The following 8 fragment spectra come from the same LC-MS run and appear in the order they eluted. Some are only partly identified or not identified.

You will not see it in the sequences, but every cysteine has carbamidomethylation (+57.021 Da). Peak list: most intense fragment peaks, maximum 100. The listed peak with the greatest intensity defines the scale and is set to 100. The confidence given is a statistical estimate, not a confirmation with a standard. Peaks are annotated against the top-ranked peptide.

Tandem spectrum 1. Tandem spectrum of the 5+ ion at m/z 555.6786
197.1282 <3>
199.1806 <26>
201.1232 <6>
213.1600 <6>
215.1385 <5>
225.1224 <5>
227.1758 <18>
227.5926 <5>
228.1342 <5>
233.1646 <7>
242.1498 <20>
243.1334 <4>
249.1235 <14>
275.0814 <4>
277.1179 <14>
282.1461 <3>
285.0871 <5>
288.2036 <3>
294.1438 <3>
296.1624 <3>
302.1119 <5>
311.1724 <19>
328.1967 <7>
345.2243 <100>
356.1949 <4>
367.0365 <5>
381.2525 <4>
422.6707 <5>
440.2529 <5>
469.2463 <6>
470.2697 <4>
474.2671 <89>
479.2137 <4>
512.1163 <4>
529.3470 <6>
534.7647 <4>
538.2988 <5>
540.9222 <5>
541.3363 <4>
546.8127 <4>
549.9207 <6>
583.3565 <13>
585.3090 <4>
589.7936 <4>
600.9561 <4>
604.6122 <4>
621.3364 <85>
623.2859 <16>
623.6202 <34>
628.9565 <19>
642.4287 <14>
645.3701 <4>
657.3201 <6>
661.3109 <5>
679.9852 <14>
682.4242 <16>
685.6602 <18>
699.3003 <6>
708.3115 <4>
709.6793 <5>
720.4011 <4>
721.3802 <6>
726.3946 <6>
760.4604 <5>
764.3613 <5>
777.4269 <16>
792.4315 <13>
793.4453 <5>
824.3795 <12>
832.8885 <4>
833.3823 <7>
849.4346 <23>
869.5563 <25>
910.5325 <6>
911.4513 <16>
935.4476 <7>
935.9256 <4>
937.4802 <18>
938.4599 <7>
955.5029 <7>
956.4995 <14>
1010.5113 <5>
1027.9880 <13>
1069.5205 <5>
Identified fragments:
- y2, 288.2036
- y3, 345.2243
- y4, 474.2671
- y5, 621.3364
- y5++, 311.1724
- y6, 720.4011
- y7, 777.4269
- b2, 302.1119
- b13++, 764.3613
- b14++, 832.8885
- b16+++, 628.9565
- b18++, 1027.9880
- b18+++, 685.6602
- y3-NH3, 328.1967
- int GLG, 228.1342
- int FE-CO, 249.1235
- int FE, 277.1179
ID: WDEGHVHLMTHALHYGLGVFEGIR - fairly high, 90%
Modifications: none
Calculated monoisotopic mass: 2773.3547 Da

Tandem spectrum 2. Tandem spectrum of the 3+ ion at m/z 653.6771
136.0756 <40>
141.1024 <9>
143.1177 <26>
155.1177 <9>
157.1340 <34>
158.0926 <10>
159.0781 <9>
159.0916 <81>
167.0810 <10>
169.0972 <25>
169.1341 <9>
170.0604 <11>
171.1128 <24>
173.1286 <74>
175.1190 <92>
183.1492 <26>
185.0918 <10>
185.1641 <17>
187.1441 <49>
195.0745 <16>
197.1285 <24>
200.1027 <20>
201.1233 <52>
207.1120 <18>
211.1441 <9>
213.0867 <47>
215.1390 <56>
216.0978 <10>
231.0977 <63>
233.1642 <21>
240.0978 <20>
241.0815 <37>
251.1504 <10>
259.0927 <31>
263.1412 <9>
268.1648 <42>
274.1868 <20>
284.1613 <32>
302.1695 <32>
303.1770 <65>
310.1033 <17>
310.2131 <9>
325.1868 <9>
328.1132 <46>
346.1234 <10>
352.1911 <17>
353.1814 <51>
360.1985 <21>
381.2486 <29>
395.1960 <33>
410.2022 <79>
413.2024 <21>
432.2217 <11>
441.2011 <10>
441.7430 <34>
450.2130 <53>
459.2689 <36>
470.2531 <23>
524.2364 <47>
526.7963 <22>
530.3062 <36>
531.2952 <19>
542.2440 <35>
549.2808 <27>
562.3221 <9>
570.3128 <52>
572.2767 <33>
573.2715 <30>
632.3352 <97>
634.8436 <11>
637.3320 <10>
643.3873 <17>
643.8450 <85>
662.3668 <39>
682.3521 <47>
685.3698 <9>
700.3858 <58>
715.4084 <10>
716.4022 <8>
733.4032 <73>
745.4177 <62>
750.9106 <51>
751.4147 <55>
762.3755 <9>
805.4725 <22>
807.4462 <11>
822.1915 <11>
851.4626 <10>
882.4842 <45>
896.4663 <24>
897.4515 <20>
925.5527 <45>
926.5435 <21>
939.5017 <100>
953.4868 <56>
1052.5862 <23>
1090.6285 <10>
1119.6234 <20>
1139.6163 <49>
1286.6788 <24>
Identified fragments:
- y1, 175.1190
- y2, 303.1770
- y3, 432.2217
- y5, 632.3352
- y6, 745.4177
- y7, 882.4842
- y7++, 441.7430
- y8, 939.5017
- y8++, 470.2531
- y9, 1052.5862
- y9++, 526.7963
- y10, 1139.6163
- y10++, 570.3128
- y11, 1286.6788
- y11++, 643.8450
- y12++, 700.3858
- y13++, 750.9106
- y14++, 807.4462
- b2, 259.0927
- b3, 346.1234
- y1-NH3, 158.0926
- y11-H2O++, 634.8436
- b2-H2O, 241.0815
- b3-H2O, 328.1132
- b4-H2O, 441.2011
- b5-H2O, 542.2440
- a2, 231.0977
- int SLT-H2O, 284.1613
- int SLT, 302.1695
- y13++ 13C, 751.4147
ID: EESLTLFSLGHLSLEQR - high, 99%
Modifications: none
Calculated monoisotopic mass: 1958.0109 Da

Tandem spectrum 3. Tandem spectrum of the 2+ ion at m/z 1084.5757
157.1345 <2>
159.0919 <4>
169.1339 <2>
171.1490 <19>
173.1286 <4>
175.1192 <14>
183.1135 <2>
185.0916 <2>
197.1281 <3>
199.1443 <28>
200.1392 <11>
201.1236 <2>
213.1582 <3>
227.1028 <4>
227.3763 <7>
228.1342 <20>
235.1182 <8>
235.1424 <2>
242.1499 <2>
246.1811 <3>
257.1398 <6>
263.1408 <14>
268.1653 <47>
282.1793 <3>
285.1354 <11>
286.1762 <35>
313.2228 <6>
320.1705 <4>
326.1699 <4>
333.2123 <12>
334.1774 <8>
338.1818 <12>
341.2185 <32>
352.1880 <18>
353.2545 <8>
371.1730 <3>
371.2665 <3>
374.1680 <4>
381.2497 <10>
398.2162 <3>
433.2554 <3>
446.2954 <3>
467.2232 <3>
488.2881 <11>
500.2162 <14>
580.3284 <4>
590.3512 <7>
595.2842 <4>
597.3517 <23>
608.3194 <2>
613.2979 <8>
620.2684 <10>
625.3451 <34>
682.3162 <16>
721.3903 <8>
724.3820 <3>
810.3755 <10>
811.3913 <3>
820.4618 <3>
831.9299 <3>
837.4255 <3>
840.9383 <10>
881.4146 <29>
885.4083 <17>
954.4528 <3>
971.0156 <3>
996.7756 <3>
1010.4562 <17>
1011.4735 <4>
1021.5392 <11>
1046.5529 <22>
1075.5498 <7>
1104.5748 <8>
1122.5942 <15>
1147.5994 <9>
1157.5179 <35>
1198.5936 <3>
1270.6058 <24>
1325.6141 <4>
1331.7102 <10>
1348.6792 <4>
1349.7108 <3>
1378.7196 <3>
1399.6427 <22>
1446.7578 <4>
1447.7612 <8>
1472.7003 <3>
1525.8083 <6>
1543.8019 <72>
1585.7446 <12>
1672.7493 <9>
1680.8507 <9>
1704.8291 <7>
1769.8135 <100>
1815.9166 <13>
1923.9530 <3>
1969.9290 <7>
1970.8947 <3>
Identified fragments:
- y2, 246.1811
- y3, 333.2123
- y4, 446.2954
- y6, 590.3512
- y7, 721.3903
- y8, 820.4618
- y10, 1046.5529
- y11, 1147.5994
- y13, 1331.7102
- y14, 1446.7578
- y15, 1543.8019
- y16, 1680.8507
- y16++, 840.9383
- y18++, 971.0156
- b2, 228.1342
- b3, 341.2185
- b4, 488.2881
- b5, 625.3451
- b7, 837.4255
- b9, 1021.5392
- b10, 1122.5942
- b12, 1348.6792
- b13, 1447.7612
- b13++, 724.3820
- y15-H2O, 1525.8083
- y16-H2O++, 831.9299
- b5-NH3, 608.3194
- b10-H2O, 1104.5748
- b16-H2O, 1704.8291
- a2, 200.1392
- a3, 313.2228
- a5, 597.3517
- int ALT-H2O, 268.1653
- int ALT, 286.1762
- int PEV, 326.1699
- int LFH, 398.2162
ID: NLLFHPDALTPEVMGSLSVK - low, 50%; alternatively NLLFHPDAITPEVMGSLSVK - low, 50%

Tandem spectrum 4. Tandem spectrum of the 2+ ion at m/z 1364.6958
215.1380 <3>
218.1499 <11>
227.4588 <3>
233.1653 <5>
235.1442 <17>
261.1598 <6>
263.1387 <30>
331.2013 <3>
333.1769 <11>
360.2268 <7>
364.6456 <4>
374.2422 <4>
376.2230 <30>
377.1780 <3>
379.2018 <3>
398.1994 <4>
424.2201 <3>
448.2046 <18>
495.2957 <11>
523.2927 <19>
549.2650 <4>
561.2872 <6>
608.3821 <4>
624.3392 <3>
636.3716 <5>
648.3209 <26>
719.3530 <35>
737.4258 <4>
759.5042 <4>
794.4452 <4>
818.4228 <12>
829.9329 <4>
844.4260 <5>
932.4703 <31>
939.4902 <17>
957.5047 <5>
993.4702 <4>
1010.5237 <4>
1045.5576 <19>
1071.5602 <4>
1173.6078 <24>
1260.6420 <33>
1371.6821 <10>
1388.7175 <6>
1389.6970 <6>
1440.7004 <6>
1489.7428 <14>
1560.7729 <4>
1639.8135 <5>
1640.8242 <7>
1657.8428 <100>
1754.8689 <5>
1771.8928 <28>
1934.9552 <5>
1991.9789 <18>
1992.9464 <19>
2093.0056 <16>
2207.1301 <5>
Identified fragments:
- y2, 218.1499
- y3, 333.1769
- y4, 448.2046
- y5, 561.2872
- y6, 648.3209
- y7, 719.3530
- y8, 818.4228
- y9, 932.4703
- y10, 1045.5576
- y12, 1173.6078
- y13, 1260.6420
- y14, 1388.7175
- y15, 1489.7428
- y16, 1560.7729
- y17, 1657.8428
- y18, 1771.8928
- y19, 1934.9552
- y20, 1991.9789
- y21, 2093.0056
- b2, 263.1387
- b3, 376.2230
- b4, 523.2927
- b5, 636.3716
- b6, 737.4258
- b7, 794.4452
- b8, 957.5047
- b9, 1071.5602
- y14-NH3, 1371.6821
- y17-H2O, 1639.8135
- y17-NH3, 1640.8242
- y18-NH3, 1754.8689
- b8-H2O, 939.4902
- a2, 235.1442
- a4, 495.2957
- a5, 608.3821
- int LT, 215.1380
- int LF-CO, 233.1653
- int LF, 261.1598
- int VLF, 360.2268
- int LFL, 374.2422
ID: YVLFLTGYNPATQSGALNVASLDDAK - high, 99%
Modifications: none
Calculated monoisotopic mass: 2727.3756 Da

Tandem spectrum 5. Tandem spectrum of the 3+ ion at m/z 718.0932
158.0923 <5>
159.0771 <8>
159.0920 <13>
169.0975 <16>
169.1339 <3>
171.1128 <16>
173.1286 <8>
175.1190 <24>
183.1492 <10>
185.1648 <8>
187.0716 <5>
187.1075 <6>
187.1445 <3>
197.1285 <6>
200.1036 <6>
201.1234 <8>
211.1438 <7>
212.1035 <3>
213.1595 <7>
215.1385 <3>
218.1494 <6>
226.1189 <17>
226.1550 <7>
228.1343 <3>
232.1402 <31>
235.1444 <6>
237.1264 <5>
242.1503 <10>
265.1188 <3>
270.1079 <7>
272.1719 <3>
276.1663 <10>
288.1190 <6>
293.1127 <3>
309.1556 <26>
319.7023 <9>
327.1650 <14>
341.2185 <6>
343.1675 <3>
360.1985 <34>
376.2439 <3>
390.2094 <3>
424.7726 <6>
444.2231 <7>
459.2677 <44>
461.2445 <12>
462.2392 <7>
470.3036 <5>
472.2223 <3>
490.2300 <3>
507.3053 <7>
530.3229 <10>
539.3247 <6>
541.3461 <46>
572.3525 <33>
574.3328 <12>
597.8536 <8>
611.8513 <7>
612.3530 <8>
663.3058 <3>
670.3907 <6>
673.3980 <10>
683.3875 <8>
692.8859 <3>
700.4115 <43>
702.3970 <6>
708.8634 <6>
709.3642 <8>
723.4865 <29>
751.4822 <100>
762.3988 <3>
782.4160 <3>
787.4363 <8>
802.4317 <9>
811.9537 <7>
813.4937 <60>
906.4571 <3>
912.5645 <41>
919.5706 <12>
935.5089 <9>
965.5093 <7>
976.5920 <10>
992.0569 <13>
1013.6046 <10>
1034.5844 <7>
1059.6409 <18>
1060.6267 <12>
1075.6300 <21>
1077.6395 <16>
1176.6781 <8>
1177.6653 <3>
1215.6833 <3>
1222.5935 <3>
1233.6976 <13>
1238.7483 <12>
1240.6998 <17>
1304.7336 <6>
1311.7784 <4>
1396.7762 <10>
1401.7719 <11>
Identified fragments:
- y1, 175.1190
- y2, 232.1402
- y3, 360.1985
- y4, 459.2677
- y5, 572.3525
- y6, 700.4115
- y7, 813.4937
- y8, 912.5645
- y9, 1075.6300
- y10, 1176.6781
- y11, 1233.6976
- y12, 1304.7336
- y13, 1401.7719
- b4, 470.3036
- b5, 541.3461
- b6++, 319.7023
- b7, 751.4822
- b7++, 376.2439
- b8++, 424.7726
- b9, 919.5706
- b10, 976.5920
- b11, 1077.6395
- b11++, 539.3247
- b12, 1240.6998
- b13++, 670.3907
- y1-NH3, 158.0923
- y3-NH3, 343.1675
- y6-NH3, 683.3875
- y11-H2O, 1215.6833
- y13-NH3++, 692.8859
- b11-H2O, 1059.6409
- b11-NH3, 1060.6267
- b11-H2O++, 530.3229
- b12-H2O++, 611.8513
- a7, 723.4865
- int GT, 159.0771
- int AP, 169.0975
- int VT-CO, 173.1286
- int PL-CO, 183.1492
- int VL-CO, 185.1648
- int TL-CO, 187.1445
- int TL-H2O, 197.1285
- int VT, 201.1234
- int PL, 211.1438
- int VL, 213.1595
- int TL, 215.1385
- int PAG, 226.1189
- int VQ, 228.1343
- int LQ, 242.1503
- int TY, 265.1188
- int PAGT, 327.1650
- int VLQ, 341.2185
- int PAGTY, 490.2300
- b12-H2O++ 13C, 612.3530
ID: RVTLAPLPAGTYVLQLVQGR - high, 99%
Modifications: none
Calculated monoisotopic mass: 2151.2528 Da

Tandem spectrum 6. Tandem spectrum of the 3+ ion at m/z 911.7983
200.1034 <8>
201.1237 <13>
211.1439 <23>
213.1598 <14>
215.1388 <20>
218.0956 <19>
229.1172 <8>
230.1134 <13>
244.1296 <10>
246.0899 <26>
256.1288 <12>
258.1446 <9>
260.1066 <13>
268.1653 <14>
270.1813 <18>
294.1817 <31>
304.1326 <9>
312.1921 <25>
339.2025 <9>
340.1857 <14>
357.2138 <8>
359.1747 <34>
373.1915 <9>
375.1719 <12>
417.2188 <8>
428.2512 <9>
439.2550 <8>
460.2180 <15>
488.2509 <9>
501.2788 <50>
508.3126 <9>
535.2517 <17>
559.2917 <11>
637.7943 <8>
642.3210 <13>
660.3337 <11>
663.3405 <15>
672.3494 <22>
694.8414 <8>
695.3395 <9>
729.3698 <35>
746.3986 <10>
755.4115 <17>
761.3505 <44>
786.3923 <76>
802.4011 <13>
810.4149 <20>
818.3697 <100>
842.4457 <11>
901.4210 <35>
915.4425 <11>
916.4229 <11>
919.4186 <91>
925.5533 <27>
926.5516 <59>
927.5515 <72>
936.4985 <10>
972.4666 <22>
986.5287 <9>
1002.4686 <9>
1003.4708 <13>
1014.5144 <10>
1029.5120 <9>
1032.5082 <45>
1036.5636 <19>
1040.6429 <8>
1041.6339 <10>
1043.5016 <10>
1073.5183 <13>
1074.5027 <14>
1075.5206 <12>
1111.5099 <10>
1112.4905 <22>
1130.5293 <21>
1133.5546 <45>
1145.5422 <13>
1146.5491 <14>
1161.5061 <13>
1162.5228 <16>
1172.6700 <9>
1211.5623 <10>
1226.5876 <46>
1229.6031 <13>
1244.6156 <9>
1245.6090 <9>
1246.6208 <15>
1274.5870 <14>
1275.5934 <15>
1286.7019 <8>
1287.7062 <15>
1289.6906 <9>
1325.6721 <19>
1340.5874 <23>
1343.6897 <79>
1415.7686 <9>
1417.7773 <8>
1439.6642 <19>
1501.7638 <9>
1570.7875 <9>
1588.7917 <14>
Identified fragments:
- y4, 535.2517
- y6, 761.3505
- y7, 818.3697
- y8, 919.4186
- y8++, 460.2180
- y10, 1133.5546
- y11, 1246.6208
- y12, 1343.6897
- y12++, 672.3494
- y14, 1501.7638
- y15, 1588.7917
- b4, 417.2188
- b5, 488.2509
- b6, 559.2917
- b7, 660.3337
- b10, 1032.5082
- y2-H2O, 258.1446
- y3-H2O, 357.2138
- y8-H2O, 901.4210
- y11-NH3, 1229.6031
- y12-H2O, 1325.6721
- y12-H2O++, 663.3405
- y15-H2O, 1570.7875
- y15-NH3++, 786.3923
- y16-H2O++, 842.4457
- y18-NH3++, 972.4666
- b7-H2O, 642.3210
- b8-H2O, 755.4115
- b9-H2O, 915.4425
- b10-H2O, 1014.5144
- int LS, 201.1237
- int PL, 211.1439
- int VL, 213.1598
- int TL, 215.1388
- int VE, 229.1172
- int TAA, 244.1296
- int GTP, 256.1288
- int CV, 260.1066
- int TPL-H2O, 294.1817
- int AMT, 304.1326
- int TPL, 312.1921
- int LCV, 373.1915
- int TLC, 375.1719
ID: LAMTAATLCVLSGTPLTLTGPECVEK - high, 99%
Modifications: only the fixed ones
Calculated monoisotopic mass: 2732.3799 Da

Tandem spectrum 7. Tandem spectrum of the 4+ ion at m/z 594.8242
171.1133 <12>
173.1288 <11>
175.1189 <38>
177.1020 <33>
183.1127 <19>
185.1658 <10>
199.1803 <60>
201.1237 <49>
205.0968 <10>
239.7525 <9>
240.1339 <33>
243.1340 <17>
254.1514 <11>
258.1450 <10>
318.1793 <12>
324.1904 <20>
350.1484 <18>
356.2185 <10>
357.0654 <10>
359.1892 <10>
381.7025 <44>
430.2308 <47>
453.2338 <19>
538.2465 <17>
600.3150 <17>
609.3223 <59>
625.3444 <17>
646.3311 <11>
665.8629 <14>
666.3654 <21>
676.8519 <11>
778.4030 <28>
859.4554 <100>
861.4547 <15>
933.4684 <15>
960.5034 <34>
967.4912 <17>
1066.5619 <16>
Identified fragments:
- y1, 175.1189
- y5, 625.3444
- y6++, 381.7025
- y7, 859.4554
- y7++, 430.2308
- y8, 960.5034
- y11++, 609.3223
- y12++, 665.8629
- b7, 933.4684
- y11-H2O++, 600.3150
- b3-H2O, 324.1904
- b4-H2O, 453.2338
- a2, 201.1237
- int LG, 171.1133
- int GTV-H2O, 240.1339
- int LE, 243.1340
- int GTV, 258.1450
- int YW, 350.1484
- int LEL, 356.2185
- int GTVT, 359.1892
- y12++ 13C, 666.3654
ID: EVLELYWILGTVTPHAHLER - fairly high, 90%
Modifications: none
Calculated monoisotopic mass: 2375.2638 Da

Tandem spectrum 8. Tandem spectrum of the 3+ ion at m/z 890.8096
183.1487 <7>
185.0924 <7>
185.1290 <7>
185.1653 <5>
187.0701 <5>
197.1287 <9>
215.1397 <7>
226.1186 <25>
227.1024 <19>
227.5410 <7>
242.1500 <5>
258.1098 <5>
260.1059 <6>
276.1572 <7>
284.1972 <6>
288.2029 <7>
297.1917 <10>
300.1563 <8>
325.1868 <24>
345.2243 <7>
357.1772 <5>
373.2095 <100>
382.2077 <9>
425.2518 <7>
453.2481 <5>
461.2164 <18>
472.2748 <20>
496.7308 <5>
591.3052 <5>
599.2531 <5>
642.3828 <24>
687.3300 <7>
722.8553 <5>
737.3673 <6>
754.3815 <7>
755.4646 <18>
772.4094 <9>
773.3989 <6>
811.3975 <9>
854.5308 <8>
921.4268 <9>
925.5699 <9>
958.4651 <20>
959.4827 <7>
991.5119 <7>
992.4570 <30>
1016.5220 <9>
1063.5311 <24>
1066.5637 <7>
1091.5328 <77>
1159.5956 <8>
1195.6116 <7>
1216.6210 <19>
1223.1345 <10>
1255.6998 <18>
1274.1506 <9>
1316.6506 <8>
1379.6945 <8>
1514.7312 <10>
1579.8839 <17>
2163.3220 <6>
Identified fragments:
- y2, 276.1572
- y3, 373.2095
- y4, 472.2748
- y6, 642.3828
- y7, 755.4646
- y8, 854.5308
- y9, 925.5699
- y13, 1255.6998
- y17, 1579.8839
- b8, 921.4268
- b8++, 461.2164
- b9, 992.4570
- b9++, 496.7308
- b10, 1091.5328
- b13, 1316.6506
- b20++, 958.4651
- a10, 1063.5311
- int VP, 197.1287
- int PAG, 226.1186
- int PE, 227.1024
- int AAV, 242.1500
- int QE, 258.1098
- int MQ, 260.1059
- int AVL, 284.1972
- int EAV, 300.1563
- int VPAG, 325.1868
- int PAGVG, 382.2077
- int PAGVGA, 453.2481
ID: ARGTFMQEAVPAGVGAMAAVLGLVPEK - fairly high, 90%
Modifications: none
Calculated monoisotopic mass: 2669.4033 Da

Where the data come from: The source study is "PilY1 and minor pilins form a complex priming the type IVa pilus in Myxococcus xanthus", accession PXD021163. Sample species: Myxococcus xanthus DK 1622. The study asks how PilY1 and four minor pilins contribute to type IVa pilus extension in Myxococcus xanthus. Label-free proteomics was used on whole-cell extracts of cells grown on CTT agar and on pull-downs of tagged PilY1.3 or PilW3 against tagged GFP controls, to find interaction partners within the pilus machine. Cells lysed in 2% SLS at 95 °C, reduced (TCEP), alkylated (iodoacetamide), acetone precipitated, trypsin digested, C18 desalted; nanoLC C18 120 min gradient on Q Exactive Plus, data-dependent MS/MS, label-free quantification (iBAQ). The proteins underwent trypsin digestion.